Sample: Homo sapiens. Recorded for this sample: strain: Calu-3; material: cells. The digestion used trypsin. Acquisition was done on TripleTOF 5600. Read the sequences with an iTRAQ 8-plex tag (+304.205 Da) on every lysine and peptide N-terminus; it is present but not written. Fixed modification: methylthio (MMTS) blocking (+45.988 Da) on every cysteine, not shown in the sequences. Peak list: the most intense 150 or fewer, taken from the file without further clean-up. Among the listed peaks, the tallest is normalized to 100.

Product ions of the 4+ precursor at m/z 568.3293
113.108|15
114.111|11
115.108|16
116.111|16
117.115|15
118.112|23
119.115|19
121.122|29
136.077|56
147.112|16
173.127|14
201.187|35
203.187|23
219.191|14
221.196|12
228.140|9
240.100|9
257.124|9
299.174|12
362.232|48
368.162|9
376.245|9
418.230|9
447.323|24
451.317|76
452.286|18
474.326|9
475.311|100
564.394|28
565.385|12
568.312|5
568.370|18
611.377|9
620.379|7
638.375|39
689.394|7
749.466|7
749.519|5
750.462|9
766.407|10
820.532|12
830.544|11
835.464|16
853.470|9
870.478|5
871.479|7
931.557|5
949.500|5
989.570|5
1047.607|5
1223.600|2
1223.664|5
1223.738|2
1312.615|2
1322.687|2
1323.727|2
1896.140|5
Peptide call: GIYQSLEGAVQAGQLK
Chance of being right: 0.99
PTMs: only the fixed ones | Elemental formula: C87[13C]14H168N26[15N]2O30 | Theoretical neutral mass: 2269.2892 Da | From protein: Plectin (PLEC, Q15149) | Observed mass: 2269.288 Da | Order not fixed by the main ion series: Q4-S5, L6-A9, V10-Q11, G13-Q14
Assignments: reporter ion (113.108), reporter ion (114.111), reporter ion (115.108), reporter ion (116.111), reporter ion (117.115), reporter ion (118.112), reporter ion (119.115), reporter ion (121.122), imm Y (136.077), internal-QAG (257.124), b1 (362.232), a2 (447.323), y1 (451.317), b2 (475.311), y2 (564.394), b3-H2O (620.379), b3 (638.375), y4 (749.466), y5 (820.532), b5-H2O (835.464), b5 (853.470), y6-NH3 (931.557), b9 (1223.664)